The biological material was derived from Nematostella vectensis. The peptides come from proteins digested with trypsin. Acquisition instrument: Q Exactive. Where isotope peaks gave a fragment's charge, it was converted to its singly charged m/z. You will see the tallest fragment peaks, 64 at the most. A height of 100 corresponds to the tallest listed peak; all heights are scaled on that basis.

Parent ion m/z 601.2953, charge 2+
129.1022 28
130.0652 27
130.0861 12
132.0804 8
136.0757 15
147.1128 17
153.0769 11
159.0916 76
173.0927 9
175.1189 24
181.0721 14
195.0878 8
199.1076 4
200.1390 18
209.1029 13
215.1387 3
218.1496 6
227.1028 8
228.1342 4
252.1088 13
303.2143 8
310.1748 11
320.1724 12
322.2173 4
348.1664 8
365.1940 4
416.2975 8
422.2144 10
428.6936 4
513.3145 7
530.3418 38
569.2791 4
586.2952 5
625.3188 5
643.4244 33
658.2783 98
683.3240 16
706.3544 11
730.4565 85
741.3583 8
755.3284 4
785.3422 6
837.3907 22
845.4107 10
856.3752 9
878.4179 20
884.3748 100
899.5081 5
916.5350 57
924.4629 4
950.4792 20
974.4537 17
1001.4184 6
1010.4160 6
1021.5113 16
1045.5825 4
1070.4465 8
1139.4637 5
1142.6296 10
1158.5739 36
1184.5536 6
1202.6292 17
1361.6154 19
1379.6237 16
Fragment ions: y1 147.1128; y2 218.1496; y7 706.3544; y8 837.3907; y9 950.4792; y10 1021.5113; b1 181.0721; b2 252.1088; b3 365.1940; y1-H2O 129.1022; y1-NH3 130.0861; y2-H2O 200.1390; a1 153.0769
Rank 1: [Carbamyl]-HALMGC[Carbamidomethyl]SIAAK
Conf.: weak, 40%
Next best: none of these [weak, 60%]
Precursor neutral mass: 1200.576 Da